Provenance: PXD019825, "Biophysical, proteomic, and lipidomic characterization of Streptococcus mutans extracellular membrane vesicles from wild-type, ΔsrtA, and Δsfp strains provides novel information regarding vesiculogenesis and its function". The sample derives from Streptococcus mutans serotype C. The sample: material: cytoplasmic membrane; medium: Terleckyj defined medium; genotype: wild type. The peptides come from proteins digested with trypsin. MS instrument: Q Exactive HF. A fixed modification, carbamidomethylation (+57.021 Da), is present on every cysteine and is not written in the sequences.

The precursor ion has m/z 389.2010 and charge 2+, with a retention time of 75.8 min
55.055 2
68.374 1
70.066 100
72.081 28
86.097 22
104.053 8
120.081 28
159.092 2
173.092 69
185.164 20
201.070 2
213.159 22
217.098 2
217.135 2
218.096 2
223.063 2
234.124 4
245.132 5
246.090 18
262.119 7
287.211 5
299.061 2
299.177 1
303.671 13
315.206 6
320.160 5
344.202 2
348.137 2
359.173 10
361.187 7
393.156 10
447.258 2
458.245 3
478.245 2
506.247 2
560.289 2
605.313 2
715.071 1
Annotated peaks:
- 173.09: y2 +PG
- 320.16: y3 +F
- 213.16: b2 +VL
- 344.20: b3 +M
- 458.25: b4 +N
- 605.31: b5 +F
- 185.16: a2
- 217.14: internal-LM-CO
- 218.10: internal-MN-CO
- 234.12: internal-NF-CO
- 245.13: internal-LM
- 246.09: internal-MN
- 262.12: internal-NF
- 359.17: internal-LMN
- 393.16: internal-MNF
- 506.25: internal-LMNF
- 70.07: imm(P)
- 72.08: imm(V)
- 86.10: imm(L/I)
- 104.05: imm(M)
- 120.08: imm(F)
Suggested sequence: VLMNFPG, probability 0.98
Modified residues: none | Elemental formula: C36H56N8O9S | Precursor mass error: -2.1 ppm | Cleavages seen: 4 of 6 | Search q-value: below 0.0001 | Organism: Streptococcus mutans | Order not fixed by the main ion series: V1-L2, P6-G7